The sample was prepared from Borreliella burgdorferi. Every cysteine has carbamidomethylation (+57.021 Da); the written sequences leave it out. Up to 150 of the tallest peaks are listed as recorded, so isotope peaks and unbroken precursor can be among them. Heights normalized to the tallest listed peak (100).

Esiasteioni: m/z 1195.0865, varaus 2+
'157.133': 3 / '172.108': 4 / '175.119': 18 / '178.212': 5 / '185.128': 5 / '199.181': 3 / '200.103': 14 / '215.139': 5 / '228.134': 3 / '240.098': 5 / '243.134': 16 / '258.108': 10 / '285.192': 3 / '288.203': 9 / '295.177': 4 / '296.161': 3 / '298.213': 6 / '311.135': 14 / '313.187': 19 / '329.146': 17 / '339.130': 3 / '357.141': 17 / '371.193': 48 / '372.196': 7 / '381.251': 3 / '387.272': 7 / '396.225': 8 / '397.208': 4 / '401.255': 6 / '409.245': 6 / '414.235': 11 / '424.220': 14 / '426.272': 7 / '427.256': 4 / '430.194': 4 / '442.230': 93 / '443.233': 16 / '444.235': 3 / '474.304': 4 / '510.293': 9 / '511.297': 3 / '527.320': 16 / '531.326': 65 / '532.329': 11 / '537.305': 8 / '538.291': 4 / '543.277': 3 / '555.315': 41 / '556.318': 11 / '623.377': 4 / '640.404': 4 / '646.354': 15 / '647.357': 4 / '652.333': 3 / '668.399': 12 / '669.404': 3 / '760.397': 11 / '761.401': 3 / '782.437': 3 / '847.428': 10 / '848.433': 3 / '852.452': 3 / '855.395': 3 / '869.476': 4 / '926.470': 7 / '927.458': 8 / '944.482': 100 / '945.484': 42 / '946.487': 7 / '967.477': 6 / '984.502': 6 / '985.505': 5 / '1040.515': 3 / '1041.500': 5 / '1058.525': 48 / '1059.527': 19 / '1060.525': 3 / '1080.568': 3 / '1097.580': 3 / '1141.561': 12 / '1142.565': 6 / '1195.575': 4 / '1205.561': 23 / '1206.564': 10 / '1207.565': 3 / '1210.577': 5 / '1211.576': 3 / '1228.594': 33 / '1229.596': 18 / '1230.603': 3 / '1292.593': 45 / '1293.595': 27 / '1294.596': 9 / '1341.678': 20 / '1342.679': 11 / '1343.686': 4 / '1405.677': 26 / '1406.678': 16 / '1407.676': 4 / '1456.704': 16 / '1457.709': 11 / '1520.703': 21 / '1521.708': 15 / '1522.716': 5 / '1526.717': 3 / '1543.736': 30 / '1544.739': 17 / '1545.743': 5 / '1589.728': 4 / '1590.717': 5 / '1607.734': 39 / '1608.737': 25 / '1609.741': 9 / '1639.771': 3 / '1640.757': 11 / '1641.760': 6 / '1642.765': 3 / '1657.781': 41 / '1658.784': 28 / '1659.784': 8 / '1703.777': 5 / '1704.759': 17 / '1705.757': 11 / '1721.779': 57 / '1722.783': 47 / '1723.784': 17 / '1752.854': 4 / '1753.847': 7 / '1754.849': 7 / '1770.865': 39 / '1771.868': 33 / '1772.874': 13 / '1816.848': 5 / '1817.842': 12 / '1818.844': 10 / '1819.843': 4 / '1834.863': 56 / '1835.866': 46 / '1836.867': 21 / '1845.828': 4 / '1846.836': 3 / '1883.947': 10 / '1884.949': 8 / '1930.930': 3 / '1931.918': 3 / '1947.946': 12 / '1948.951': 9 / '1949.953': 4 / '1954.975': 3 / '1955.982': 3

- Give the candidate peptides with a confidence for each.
  IEQAILNSDLSM(+15.99)NPSNDGSVIR (very strong)

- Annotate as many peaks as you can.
  157.133 internal AI-CO, 172.108 internal QA-CO, 175.119 y1, 185.128 internal AI, 200.103 internal QA, 215.139 a2, 228.134 internal LN, 240.098 internal EQ-H2O, 243.134 b2, 258.108 internal EQ, 288.203 y2, 298.213 internal AIL, 311.135 internal EQA-H2O, 313.187 internal QAI, 329.146 internal EQA, 371.193 b3, 372.196 b3 iso1, 387.272 y3, 414.235 a4, 424.220 b4-H2O, 426.272 internal QAIL, 430.194 internal LNSD, 442.230 b4, 443.233 b4 iso1, 444.235 b4 iso2, 474.304 y4, 527.320 a5, 531.326 y5, 532.329 y5 iso1, 537.305 b5-H2O, 538.291 b5-NH3, 555.315 b5, 556.318 b5 iso1, 640.404 a6, 646.354 y6, 647.357 y6 iso1, 668.399 b6, 669.404 b6 iso1, 760.397 y7, 761.401 y7 iso1, 782.437 b7, 847.428 y8, 848.433 y8 iso1, 852.452 b8-NH3, 869.476 b8, 926.470 y9-H2O, 927.458 y9-NH3, 944.482 y9, 945.484 y9 iso1, 946.487 y9 iso2, 967.477 b9-NH3, 984.502 b9, 985.505 b9 iso1, 1040.515 y10-H2O, 1041.500 y10-NH3, 1058.525 y10, 1059.527 y10 iso1, 1060.525 y10 iso2, 1080.568 b10-NH3, 1097.580 b10, 1141.561 y11-CH4SO, 1142.565 y11-CH4SO iso1, 1205.561 y11, 1206.564 y11 iso1, 1207.565 y11 iso2, 1228.594 y12-CH4SO, 1229.596 y12-CH4SO iso1, 1230.603 y12-CH4SO iso2, 1292.593 y12, 1293.595 y12 iso1, 1294.596 y12 iso2, 1341.678 y13-CH4SO, 1342.679 y13-CH4SO iso1, 1343.686 y13-CH4SO iso2, 1405.677 y13, 1406.678 y13 iso1, 1407.676 y13 iso2, 1456.704 y14-CH4SO, 1457.709 y14-CH4SO iso1, 1520.703 y14, 1521.708 y14 iso1, 1522.716 y14 iso2, 1543.736 y15-CH4SO, 1544.739 y15-CH4SO iso1, 1545.743 y15-CH4SO iso2, 1589.728 y15-H2O, 1590.717 y15-NH3, 1607.734 y15, 1608.737 y15 iso1, 1609.741 y15 iso2, 1657.781 y16-CH4SO, 1658.784 y16-CH4SO iso1, 1659.784 y16-CH4SO iso2, 1703.777 y16-H2O, 1704.759 y16-NH3, 1705.757 y16-NH3 iso1, 1721.779 y16, 1722.783 y16 iso1, 1723.784 y16 iso2, 1770.865 y17-CH4SO, 1771.868 y17-CH4SO iso1, 1772.874 y17-CH4SO iso2, 1816.848 y17-H2O, 1817.842 y17-NH3, 1818.844 y17-NH3 iso1, 1819.843 y17-NH3 iso2, 1834.863 y17, 1835.866 y17 iso1, 1836.867 y17 iso2, 1883.947 y18-CH4SO, 1884.949 y18-CH4SO iso1, 1930.930 y18-NH3, 1931.918 y18-NH3 iso1, 1947.946 y18, 1948.951 y18 iso1, 1949.953 y18 iso2, 1954.975 y19-CH4SO, 1955.982 y19-CH4SO iso1

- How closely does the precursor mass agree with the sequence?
  The theoretical m/z is 1195.0868, which gives an error of -0.3 ppm.

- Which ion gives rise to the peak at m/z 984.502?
  The signal at m/z 984.502 is annotated b9: the first 9 residues (IEQAILNSD), charge 1+.

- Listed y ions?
  y1, y2, y3, y4, y5, y6, y7, y8, y9, y10, y11, y12, y13, y14, y15, y16, y17 and y18.

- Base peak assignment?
  That peak, m/z 944.482, is y9: the last 9 residues (PSNDGSVIR), charge 1+.